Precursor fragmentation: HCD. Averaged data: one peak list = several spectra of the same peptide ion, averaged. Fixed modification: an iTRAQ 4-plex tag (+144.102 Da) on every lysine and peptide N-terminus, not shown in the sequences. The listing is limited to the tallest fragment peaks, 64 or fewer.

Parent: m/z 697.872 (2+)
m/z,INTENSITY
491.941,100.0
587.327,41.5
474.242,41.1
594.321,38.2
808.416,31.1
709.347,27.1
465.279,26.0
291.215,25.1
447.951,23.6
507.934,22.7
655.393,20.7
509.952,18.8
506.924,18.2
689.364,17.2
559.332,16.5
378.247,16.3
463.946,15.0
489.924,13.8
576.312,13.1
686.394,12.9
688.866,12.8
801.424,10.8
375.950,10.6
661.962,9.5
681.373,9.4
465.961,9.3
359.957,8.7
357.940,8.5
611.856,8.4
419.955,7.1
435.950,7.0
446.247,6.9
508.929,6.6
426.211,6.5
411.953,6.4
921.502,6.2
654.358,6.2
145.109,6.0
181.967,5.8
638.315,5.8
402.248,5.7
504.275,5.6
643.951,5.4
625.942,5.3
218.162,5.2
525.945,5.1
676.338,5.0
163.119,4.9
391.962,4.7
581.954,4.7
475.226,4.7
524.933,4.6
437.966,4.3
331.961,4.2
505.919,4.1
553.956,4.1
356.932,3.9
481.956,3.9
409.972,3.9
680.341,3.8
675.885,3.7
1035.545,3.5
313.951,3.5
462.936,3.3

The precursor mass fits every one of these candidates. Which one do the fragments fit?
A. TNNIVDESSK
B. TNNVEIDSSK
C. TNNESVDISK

Chosen: A (TNNIVDESSK). The matched b and y ions number 12 for A, 6 for B and 5 for C.

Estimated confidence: 99%
Labelled peaks:
* 145.109 = whole tag
* 218.162 = a1
* 291.215 = y1
* 378.247 = y2
* 446.247 = a3
* 465.279 = y3
* 474.242 = b3
* 559.332 = a4
* 576.312 = y4-H2O
* 587.327 = b4
* 594.321 = y4
* 686.394 = b5
* 688.866 = precursor-H2O++
* 689.364 = precursor-NH3++
* 709.347 = y5
* 801.424 = b6
* 808.416 = y6
* 921.502 = y7
* 1035.545 = y8